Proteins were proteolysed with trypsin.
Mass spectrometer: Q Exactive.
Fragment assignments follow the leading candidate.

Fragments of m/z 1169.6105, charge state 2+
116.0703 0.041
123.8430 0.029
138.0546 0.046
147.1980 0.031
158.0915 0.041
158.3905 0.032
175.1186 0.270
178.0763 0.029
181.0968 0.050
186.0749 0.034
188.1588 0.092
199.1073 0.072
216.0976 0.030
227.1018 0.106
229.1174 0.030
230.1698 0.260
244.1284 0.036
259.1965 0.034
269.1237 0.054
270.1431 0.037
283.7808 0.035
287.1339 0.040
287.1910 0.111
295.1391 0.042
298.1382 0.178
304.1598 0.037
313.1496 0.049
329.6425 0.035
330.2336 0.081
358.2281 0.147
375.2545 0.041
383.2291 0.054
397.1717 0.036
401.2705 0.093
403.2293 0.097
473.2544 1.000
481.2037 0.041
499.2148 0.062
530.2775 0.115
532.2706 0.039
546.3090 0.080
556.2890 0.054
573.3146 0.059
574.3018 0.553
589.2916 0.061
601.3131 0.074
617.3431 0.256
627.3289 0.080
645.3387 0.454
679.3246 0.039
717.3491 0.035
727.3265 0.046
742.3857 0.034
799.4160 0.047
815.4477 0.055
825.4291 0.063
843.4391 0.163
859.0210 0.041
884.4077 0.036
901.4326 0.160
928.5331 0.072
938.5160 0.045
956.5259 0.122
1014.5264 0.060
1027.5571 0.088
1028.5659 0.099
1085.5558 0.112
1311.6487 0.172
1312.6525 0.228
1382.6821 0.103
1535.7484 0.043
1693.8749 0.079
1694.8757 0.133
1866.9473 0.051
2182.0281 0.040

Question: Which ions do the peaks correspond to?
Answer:
175.1186,y1
304.1598,y2
403.2293,y3
532.2706,y4
589.2916,y5
717.3491,y6
901.4326,y8
1014.5264,y9
1085.5558,y10
1311.6487,y12
1382.6821,y13
1693.8749,y16
287.1910,b1
358.2281,b2
473.2544,b3
574.3018,b4
645.3387,b5
742.3857,b6
843.4391,b7
956.5259,b8
1027.5571,b9
158.0915,y1-NH3
287.1339,y2-NH3
884.4077,y8-NH3
556.2890,b4-H2O
627.3289,b5-H2O
825.4291,b7-H2O
938.5160,b8-H2O
259.1965,a1
330.2336,a2
546.3090,a4
617.3431,a5
815.4477,a7
928.5331,a8
181.0968,internal PT-H2O
199.1073,internal PT
216.0976,internal SQ
227.1018,internal PE
229.1174,internal EV
270.1431,internal TAP
295.1391,internal PSQ-H2O
298.1382,internal APE
313.1496,internal PSQ
383.2291,internal APTL
499.2148,internal PSQGE
230.1698,tag ion
1028.5659,b9 M+1
1312.6525,y12 M+1
1694.8757,y16 M+1

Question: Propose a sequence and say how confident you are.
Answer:
1) [+229.1629]-GADTAPTLAPEALPSQGEVER (99%)

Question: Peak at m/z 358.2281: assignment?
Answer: Peak at m/z 358.2281, assigned b2: the first 2 residues (GA), charge 1+.

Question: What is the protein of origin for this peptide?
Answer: Proline-, glutamic acid- and leucine-rich protein 1 (PELP1, Q8IZL8), residues 1019 to 1039.

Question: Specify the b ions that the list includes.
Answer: b1, b2, b3, b4, b5, b6, b7, b8 and b9.